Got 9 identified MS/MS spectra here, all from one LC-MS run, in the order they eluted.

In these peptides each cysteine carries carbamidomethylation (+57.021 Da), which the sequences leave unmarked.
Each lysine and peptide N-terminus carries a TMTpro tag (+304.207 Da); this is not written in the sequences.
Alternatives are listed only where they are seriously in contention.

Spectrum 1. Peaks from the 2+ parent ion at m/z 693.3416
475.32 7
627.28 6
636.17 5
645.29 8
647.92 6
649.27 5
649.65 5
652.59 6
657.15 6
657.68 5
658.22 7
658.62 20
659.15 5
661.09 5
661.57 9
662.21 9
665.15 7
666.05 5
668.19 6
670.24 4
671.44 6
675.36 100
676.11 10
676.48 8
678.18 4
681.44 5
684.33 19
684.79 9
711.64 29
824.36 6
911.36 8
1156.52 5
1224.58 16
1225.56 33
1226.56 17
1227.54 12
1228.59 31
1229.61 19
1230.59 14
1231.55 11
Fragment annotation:
y8	824.36
y9 +S	911.36
b2 +GL	475.32
b4 +SS	649.27
precursor-H2O 2+	684.33
Assignment: GLSSCSGGNSR
Confidence: probable, 90%
PTMs: only the fixed ones
Formula: C47[13C]7H93N17[15N]2O21S
Calculated mass: 1384.6690 Da
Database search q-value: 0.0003

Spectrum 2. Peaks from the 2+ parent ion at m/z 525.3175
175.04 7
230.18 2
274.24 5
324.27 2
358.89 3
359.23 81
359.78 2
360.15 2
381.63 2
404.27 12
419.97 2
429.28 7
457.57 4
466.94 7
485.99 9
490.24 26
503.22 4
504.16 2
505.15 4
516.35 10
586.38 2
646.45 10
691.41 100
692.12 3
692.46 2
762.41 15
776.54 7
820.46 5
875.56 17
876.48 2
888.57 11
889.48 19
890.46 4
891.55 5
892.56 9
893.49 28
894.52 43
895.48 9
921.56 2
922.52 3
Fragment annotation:
y1 +R	175.04
y3 +AL	359.23
y6 +TAD	646.45
b1 +V	404.27
b4 +TAD	691.41
b5 +A	762.41
b6 +L	875.56
precursor-H2O 2+	516.35
b6 iso1	876.48
Assignment: VTADALR
Confidence: probable, 90%
PTMs: only the fixed ones
Formula: C39[13C]7H81N11[15N]2O14
Calculated mass: 1048.6201 Da
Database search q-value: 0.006

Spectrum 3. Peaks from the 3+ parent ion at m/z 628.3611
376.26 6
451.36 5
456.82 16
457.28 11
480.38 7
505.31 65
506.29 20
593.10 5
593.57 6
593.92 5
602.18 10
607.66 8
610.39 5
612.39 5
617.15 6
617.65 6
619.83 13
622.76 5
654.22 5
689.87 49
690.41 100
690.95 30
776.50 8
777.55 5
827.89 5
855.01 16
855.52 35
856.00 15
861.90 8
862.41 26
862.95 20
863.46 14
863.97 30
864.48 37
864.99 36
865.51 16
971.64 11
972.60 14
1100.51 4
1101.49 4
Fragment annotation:
y9	971.64
y11 2+ +GR	593.10
y13 2+ +PP	689.87
b1 +A	376.26
b3 +EP	602.18
b6 2+ +PGR	456.82
b10 2+	654.22
b14 2+	855.01
b2 or b7 2+	505.31
Assignment: AEPPGRPVVVVSTDR
Confidence: probable, 95%
PTMs: only the fixed ones
Formula: C76[13C]7H140N22[15N]2O25
Calculated mass: 1882.0597 Da
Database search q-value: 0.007

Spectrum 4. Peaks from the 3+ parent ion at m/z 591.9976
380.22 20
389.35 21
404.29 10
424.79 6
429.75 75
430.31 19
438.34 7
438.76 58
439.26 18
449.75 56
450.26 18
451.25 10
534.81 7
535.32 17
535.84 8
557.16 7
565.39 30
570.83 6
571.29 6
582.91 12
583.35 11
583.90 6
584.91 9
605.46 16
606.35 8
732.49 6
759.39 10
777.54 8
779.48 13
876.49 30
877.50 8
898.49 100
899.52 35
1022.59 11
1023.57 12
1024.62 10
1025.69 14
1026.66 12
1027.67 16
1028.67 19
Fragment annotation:
y9	898.49
y9 2+	449.75
b5	777.54
b6 +V	876.49
b6 2+	438.76
b9 2+ +PVG	565.39
b5-H2O	759.39
b6 iso1	877.50
y9 iso1	899.52
Assignment: SGINTVPVGQAEAAR
Confidence: probable, 90%
PTMs: only the fixed ones
Formula: C69[13C]7H129N21[15N]2O25
Calculated mass: 1772.9706 Da
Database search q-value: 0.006

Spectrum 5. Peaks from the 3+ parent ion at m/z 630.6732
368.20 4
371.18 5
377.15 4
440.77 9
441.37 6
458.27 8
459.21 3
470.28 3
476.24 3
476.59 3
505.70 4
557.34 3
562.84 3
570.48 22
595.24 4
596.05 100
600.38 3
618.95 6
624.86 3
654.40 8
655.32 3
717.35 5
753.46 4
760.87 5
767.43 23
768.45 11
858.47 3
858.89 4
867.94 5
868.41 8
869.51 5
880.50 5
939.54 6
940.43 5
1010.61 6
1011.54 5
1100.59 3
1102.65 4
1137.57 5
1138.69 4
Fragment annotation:
y3 +PVR	371.18
y4 +S	458.27
y5 +H	595.24
y7 +GT	753.46
y7 2+	377.15
y8 +D	868.41
y9 +A	939.54
y9 2+	470.28
y10 +A	1010.61
y12 2+ +LI	618.95
b3 +ADY	654.40
b4 +L	767.43
b5 +I	880.50
b5 2+	440.77
b8 +AAD	1137.57
b14 2+	858.47
y4 iso1	459.21
b3 iso1	655.32
b4 iso1	768.45
y8 iso1	869.51
y9 iso1	940.43
b8 iso1	1138.69
Assignment: ADYLIAADGTHSPVR
Confidence: secure, 99%
PTMs: only the fixed ones
Formula: C77[13C]7H133N21[15N]2O26
Calculated mass: 1888.9968 Da
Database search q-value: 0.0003

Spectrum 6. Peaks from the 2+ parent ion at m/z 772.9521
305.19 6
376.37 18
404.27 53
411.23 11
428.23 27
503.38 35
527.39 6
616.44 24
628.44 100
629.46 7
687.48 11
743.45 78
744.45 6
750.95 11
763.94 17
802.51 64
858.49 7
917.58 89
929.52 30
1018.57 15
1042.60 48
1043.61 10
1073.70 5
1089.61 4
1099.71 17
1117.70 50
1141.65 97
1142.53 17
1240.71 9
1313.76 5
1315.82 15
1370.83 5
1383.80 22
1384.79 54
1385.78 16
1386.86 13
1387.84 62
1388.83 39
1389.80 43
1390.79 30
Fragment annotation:
y4	428.23
y5 +V	527.39
y6 +T	628.44
y7 +D	743.45
y8 +D	858.49
y9 +A	929.52
y10 +L	1042.60
y11 +V	1141.65
b1 +V	404.27
b2 +V	503.38
b3 +L	616.44
b4 +A	687.48
b5 +D	802.51
b6 +D	917.58
b7 +T	1018.57
b8 +V	1117.70
b10 +PV	1313.76
b11 +G	1370.83
y4-NH3	411.23
b8-H2O	1099.71
a1	376.37
a8	1089.61
precursor-H2O 2+	763.94
y6 iso1	629.46
y7 iso1	744.45
y10 iso1	1043.61
y11 iso1	1142.53
Assignment: VVLADDTVPVGR
Confidence: secure, 99%
PTMs: only the fixed ones
Formula: C62[13C]7H118N16[15N]2O21
Calculated mass: 1543.8894 Da
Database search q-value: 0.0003

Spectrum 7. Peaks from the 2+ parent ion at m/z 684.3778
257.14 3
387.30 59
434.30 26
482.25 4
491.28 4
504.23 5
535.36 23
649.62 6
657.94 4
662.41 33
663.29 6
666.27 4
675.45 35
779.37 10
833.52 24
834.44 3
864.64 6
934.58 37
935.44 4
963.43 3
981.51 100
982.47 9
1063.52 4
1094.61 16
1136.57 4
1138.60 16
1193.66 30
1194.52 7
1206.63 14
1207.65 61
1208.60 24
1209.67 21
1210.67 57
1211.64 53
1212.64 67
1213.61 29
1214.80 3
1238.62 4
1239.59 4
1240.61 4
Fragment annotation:
y3 +IVR	387.30
y7	833.52
y8 +T	934.58
b1 +E	434.30
b2 +T	535.36
b4 +PF	779.37
b6 +SD	981.51
b7 +I	1094.61
b8 +V	1193.66
y2-NH3	257.14
b6-H2O	963.43
precursor-H2O 2+	675.45
y7 iso1	834.44
y8 iso1	935.44
b6 iso1	982.47
b8 iso1	1194.52
Assignment: ETPFSDIVR
Confidence: secure, 99%
PTMs: only the fixed ones
Formula: C55[13C]7H99N13[15N]2O19
Calculated mass: 1366.7417 Da
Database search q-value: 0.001

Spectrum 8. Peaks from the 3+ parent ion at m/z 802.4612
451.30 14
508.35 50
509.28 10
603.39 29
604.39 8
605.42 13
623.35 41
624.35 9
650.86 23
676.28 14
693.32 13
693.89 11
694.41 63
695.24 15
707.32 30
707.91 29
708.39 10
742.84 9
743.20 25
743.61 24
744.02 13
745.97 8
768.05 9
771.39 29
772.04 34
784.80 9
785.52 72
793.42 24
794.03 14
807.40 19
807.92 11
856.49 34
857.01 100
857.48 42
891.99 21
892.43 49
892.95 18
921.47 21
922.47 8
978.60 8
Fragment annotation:
y1 +K	451.30
y2 +G	508.35
y3 +D	623.35
y4 +A	694.41
y5 +V	793.42
y7 +GA	921.47
b4	603.39
b11 2+	650.86
b12 2+ +I	707.32
b13 2+ +A	743.20
b14 2+ +G	771.39
b15 2+ +A	807.40
b16 2+ +V	856.49
b17 2+ +A	892.43
y2 iso1	509.28
b4 iso1	604.39
y3 iso1	624.35
y4 iso1	695.24
y7 iso1	922.47
Assignment: GLGAPPFALDGIAGAVADGK
Confidence: probable, 90%
PTMs: only the fixed ones
Formula: C97[13C]14H179N23[15N]4O31
Calculated mass: 2404.3611 Da
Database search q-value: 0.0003

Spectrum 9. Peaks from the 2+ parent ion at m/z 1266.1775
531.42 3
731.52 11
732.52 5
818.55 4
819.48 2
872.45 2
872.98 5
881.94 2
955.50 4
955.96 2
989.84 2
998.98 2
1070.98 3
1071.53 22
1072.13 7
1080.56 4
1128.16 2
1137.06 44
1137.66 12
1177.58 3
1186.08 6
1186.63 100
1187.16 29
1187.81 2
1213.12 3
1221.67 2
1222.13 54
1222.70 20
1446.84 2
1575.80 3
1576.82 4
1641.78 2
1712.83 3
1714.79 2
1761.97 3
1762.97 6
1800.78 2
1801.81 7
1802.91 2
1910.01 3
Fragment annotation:
y17	1800.78
b2 +LL	531.42
b4 +TV	731.52
b5 +S	818.55
b11	1446.84
b12 +E	1575.80
b14 +SV	1761.97
b4 iso1	732.52
b5 iso1	819.48
Assignment: LLTVSPSDESLESVFSYLVAA
Confidence: probable, 90%
PTMs: only the fixed ones
Formula: C109[13C]7H184N22[15N]2O38
Calculated mass: 2530.3379 Da
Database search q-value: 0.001

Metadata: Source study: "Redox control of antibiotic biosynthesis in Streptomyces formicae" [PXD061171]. The sample derives from Streptomyces formicae. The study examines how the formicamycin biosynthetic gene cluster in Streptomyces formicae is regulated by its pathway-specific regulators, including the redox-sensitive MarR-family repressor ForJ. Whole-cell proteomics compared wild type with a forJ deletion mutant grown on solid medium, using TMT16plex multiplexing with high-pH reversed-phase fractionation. Experimental condition: material: whole-cell biomass; medium: SFM agar; time: 5 days growth. Protein cleavage by trypsin. Instrument = Orbitrap Eclipse; fragmentation = CID. Fragment masses are of low resolution, good to about 0.5 m/z.